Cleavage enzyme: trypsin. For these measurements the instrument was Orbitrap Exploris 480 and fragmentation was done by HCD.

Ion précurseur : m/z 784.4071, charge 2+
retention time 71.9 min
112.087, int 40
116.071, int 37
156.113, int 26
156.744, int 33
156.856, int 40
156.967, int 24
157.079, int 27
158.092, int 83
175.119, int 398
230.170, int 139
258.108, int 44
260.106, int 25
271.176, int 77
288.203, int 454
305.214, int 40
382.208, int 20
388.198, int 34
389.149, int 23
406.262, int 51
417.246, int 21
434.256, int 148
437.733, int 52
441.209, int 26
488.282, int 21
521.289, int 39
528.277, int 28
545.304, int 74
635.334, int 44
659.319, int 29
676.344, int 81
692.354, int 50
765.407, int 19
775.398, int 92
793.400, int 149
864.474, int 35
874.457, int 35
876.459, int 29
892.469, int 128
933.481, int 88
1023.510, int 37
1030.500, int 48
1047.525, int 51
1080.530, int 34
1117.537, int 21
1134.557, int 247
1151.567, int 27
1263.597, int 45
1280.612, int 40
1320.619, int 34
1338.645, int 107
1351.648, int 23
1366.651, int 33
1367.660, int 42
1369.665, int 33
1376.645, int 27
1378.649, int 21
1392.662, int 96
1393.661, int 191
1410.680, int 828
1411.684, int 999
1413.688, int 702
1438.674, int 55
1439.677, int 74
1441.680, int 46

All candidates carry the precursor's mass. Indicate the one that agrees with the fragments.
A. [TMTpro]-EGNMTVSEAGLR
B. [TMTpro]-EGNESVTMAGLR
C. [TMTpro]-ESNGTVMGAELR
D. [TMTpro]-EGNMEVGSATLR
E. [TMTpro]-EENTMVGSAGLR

Answer C: [TMTpro]-ESNGTVMGAELR. The counts of b and y ions that match are 7 for A, 5 for B, 20 for C, 5 for D and 5 for E.

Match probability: 99%
Fragment matches:
y1 175.119
y2 288.203
y3 417.246
y4 488.282
y5 545.304
y6 676.344
y8 876.459
y9 933.481
y10 1047.525
y11 1134.557
b1 434.256
b2 521.289
b3 635.334
b4 692.354
b5 793.400
b6 892.469
b7 1023.510
b8 1080.530
b9 1151.567
b10 1280.612
y1-NH3 158.092
y2-NH3 271.176
y5-NH3 528.277
y6-NH3 659.319
y10-NH3 1030.500
y11-NH3 1117.537
b6-H2O 874.457
a1 406.262
a5 765.407
a6 864.474
internal GAE 258.108
internal MGA 260.106
internal MGAE 389.149
imm R-NH3 112.087
cleaved tag 305.214